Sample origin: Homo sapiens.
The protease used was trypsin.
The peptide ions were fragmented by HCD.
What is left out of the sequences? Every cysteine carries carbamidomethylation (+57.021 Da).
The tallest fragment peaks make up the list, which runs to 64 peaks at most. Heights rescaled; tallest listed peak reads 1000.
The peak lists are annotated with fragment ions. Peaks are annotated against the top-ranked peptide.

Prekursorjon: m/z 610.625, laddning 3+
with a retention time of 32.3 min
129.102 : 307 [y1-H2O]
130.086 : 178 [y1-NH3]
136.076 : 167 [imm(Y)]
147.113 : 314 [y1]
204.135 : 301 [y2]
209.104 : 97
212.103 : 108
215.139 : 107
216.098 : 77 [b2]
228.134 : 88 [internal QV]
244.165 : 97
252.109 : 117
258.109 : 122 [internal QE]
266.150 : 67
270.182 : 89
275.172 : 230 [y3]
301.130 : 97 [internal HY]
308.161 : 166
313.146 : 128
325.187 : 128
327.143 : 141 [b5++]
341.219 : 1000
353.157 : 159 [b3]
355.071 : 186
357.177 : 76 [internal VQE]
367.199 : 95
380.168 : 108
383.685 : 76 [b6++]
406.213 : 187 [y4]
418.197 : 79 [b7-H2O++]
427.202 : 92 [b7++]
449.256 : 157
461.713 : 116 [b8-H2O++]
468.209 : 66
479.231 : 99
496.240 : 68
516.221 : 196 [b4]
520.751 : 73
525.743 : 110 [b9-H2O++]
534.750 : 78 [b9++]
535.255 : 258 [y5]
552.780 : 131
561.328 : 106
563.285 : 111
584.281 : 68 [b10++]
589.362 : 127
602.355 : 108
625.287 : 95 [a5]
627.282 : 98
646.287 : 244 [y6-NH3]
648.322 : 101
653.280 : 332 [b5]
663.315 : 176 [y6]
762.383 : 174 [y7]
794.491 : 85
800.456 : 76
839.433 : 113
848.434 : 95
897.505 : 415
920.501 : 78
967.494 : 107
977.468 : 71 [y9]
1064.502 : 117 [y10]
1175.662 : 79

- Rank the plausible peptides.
  [Carbamyl]-ATHYHLSSQVQEMAGK
Estimated confidence: 99%

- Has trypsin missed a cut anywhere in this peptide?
  None present.

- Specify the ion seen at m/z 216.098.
  Peak m/z 216.098 -> b2: the first 2 residues (AT), charge 1+.

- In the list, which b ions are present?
  b2, b3, b4, b5, b6, b7, b9 and b10.